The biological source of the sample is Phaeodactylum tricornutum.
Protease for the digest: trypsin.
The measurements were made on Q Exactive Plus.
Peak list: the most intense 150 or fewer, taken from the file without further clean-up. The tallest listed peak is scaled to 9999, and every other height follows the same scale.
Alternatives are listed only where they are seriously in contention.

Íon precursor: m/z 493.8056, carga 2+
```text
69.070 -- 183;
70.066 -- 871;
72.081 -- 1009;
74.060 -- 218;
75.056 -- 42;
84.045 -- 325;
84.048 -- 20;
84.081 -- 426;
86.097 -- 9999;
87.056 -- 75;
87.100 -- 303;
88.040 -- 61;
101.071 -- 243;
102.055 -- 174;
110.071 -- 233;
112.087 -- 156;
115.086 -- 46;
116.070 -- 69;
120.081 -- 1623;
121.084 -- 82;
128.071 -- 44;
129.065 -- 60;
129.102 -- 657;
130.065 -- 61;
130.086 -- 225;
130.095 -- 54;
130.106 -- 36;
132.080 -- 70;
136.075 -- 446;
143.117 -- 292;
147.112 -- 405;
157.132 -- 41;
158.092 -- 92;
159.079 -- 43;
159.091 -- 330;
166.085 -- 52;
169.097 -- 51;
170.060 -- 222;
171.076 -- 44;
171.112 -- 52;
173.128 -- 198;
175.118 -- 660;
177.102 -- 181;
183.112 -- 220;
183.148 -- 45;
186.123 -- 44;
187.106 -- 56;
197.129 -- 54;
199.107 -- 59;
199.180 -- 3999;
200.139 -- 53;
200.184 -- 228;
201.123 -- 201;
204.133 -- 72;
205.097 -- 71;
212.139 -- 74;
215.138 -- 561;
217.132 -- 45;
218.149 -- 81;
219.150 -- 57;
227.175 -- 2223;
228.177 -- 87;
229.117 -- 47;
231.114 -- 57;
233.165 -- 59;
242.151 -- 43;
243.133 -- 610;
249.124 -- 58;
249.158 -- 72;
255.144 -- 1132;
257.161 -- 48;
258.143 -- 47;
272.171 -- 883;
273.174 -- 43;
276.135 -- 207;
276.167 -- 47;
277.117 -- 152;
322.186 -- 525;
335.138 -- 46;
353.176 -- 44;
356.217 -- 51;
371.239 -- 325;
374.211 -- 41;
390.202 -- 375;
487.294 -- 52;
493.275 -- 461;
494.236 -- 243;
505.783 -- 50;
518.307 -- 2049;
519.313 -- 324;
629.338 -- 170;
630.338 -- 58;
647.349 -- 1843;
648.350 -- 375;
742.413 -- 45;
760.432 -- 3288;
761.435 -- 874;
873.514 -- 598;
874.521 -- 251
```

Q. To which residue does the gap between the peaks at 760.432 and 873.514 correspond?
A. For a gap of 113.082, the match is leucine or isoleucine (L/I), with residue mass 113.084.

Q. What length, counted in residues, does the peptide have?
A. Peptide length = 8 residues.

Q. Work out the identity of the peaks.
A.
70.066  imm(P)
72.081  imm(V)
84.045  imm(E-H2O)
86.097  imm(L/I)
87.100  imm(L/I)+i
102.055  imm(E)
112.087  imm(R-NH3)
120.081  imm(F)
121.084  imm(F)+i
158.092  y1-NH3
175.118  y1
197.129  internal VP
199.180  a2
200.184  a2+i
215.138  internal LE-CO
227.175  b2
228.177  b2+i
243.133  internal LE
249.124  internal EF-CO
255.144  y2-NH3
272.171  y2
273.174  y2+i
277.117  internal EF
356.217  internal LLE
371.239  y3
390.202  internal LEF
518.307  y4
519.313  y4+i
629.338  y5-H2O
630.338  y5-H2O+i
647.349  y5
648.350  y5+i
760.432  y6
761.435  y6+i
873.514  y7
874.521  y7+i

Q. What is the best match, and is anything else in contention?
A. ILLEFVPR (confidence 99%)

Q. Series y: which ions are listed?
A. y1, y2, y3, y4, y5, y6 and y7.

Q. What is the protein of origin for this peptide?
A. Uncharacterized protein (PTTT1_LOCUS3458, A0A8J9X0F6), residues 88 to 95.

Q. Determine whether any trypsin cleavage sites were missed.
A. None.

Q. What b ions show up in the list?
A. b2.